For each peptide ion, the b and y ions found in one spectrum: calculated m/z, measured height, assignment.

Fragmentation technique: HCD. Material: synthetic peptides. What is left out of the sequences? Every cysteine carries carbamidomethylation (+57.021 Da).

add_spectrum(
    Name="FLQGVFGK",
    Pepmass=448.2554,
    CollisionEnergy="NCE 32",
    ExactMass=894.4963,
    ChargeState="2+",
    mz=[147.113, 204.134, 225.639, 261.160, 318.179, 351.203, 374.721, 389.218, 446.240, 450.271, 507.293, 545.308, 635.351, 748.435],
    intensity=[16, 62, 1, 26, 2, 100, 3, 3, 2, 10, 60, 1, 48, 20],
    annotation=["y1", "y2", "y4(2+)", "b2", "y6(2+)", "y3", "y7(2+)", "b3", "b4", "y4", "y5", "b5", "y6", "y7"]
)

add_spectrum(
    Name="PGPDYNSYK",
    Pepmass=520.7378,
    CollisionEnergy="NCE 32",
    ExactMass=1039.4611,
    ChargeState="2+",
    mz=[147.113, 155.081, 310.176, 367.161, 397.208, 443.701, 472.211, 511.251, 674.314, 789.341, 886.394, 943.416],
    intensity=[78, 60, 9, 25, 22, 100, 21, 27, 37, 19, 53, 100],
    annotation=["y1", "b2", "y2", "b4", "y3", "y7(2+)", "y8(2+)", "y4", "y5", "y6", "y7", "y8"]
)

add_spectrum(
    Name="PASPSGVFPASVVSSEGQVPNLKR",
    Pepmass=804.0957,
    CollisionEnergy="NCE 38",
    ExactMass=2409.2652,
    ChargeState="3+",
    mz=[169.097, 175.119, 256.129, 303.214, 314.200, 416.298, 440.214, 497.235, 564.312, 596.304, 627.394, 726.462, 743.372, 854.521, 911.542, 998.494, 1040.585, 1127.617, 1214.649, 1313.717, 1412.786, 1499.818, 1570.855, 1667.907],
    intensity=[83, 65, 56, 11, 13, 6, 6, 5, 7, 31, 100, 25, 54, 13, 57, 12, 18, 29, 59, 28, 7, 10, 5, 13],
    annotation=["b2", "y1", "b3", "y2", "y5(2+)", "y3", "b5", "b6", "y10(2+)", "b7", "y5", "y6", "b8", "y7", "y8", "b11", "y9", "y10", "y11", "y12", "y13", "y14", "y15", "y16"]
)

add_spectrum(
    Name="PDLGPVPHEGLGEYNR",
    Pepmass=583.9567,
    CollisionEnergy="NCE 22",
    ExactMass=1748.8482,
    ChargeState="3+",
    mz=[175.119, 213.087, 326.171, 383.193, 407.216, 471.738, 480.245, 586.278, 638.289, 684.339, 712.849, 731.354, 769.392, 808.395, 826.905],
    intensity=[12, 65, 32, 21, 20, 25, 10, 83, 17, 80, 95, 16, 100, 26, 50],
    annotation=["y1", "b2", "b3", "b4", "b8(2+)", "b9(2+)", "b5", "y10(2+)", "y5", "y12(2+)", "y13(2+)", "b14(2+)", "y14(2+)", "y7", "y15(2+)"]
)

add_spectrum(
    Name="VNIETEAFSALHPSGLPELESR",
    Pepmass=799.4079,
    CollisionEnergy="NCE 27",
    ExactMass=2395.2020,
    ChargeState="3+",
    mz=[175.119, 214.119, 262.151, 327.203, 365.690, 391.194, 456.245, 504.278, 542.785, 557.293, 611.315, 667.857, 686.336, 703.375, 730.373, 746.891, 757.373, 820.426, 855.944, 920.465, 946.973, 970.989, 1035.510, 1084.563, 1092.053, 1149.074, 1221.622, 1334.706],
    intensity=[1, 100, 7, 25, 1, 2, 11, 5, 4, 14, 11, 2, 3, 7, 9, 20, 2, 29, 37, 40, 4, 75, 63, 39, 40, 6, 8, 2],
    annotation=["y1", "b2", "y2", "b3", "y6(2+)", "y3", "b4", "y4", "y10(2+)", "b5", "y11(2+)", "y12(2+)", "b6", "y13(2+)", "y6", "y14(2+)", "b7", "y15(2+)", "y16(2+)", "y17(2+)", "b18(2+)", "y18(2+)", "y19(2+)", "y10", "y20(2+)", "y21(2+)", "y11", "y12"]
)

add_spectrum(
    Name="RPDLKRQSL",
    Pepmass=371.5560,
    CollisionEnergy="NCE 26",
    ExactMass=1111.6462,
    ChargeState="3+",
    mz=[132.102, 219.134, 254.161, 316.198, 369.188, 372.740, 383.738, 430.253, 447.767, 478.780, 482.272, 491.283, 503.294, 631.389, 744.473, 859.500, 956.552],
    intensity=[5, 3, 3, 20, 84, 100, 4, 2, 4, 4, 9, 8, 13, 13, 1, 1, 1],
    annotation=["y1", "y2", "b2", "y5(2+)", "b3", "y6(2+)", "b6(2+)", "y7(2+)", "b7(2+)", "y8(2+)", "b4", "b8(2+)", "y4", "y5", "y6", "y7", "y8"]
)

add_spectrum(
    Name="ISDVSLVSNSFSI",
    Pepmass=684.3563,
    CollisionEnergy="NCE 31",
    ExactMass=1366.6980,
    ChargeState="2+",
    mz=[132.102, 201.123, 219.134, 316.150, 415.219, 502.251, 615.335, 654.309, 714.403, 753.378, 1002.510],
    intensity=[38, 44, 100, 57, 18, 30, 30, 19, 17, 23, 17],
    annotation=["y1", "b2", "y2", "b3", "b4", "b5", "b6", "y6", "b7", "y7", "b10"]
)

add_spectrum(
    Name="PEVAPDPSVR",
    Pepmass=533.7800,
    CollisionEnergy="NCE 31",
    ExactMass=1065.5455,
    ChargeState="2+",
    mz=[175.119, 227.103, 326.171, 335.680, 371.198, 397.208, 458.272, 573.299, 609.288, 670.352, 741.389, 840.457, 969.500],
    intensity=[12, 83, 56, 6, 4, 34, 100, 4, 10, 79, 42, 57, 20],
    annotation=["y1", "b2", "b3", "y6(2+)", "y7(2+)", "b4", "y4", "y5", "b6", "y6", "y7", "y8", "y9"]
)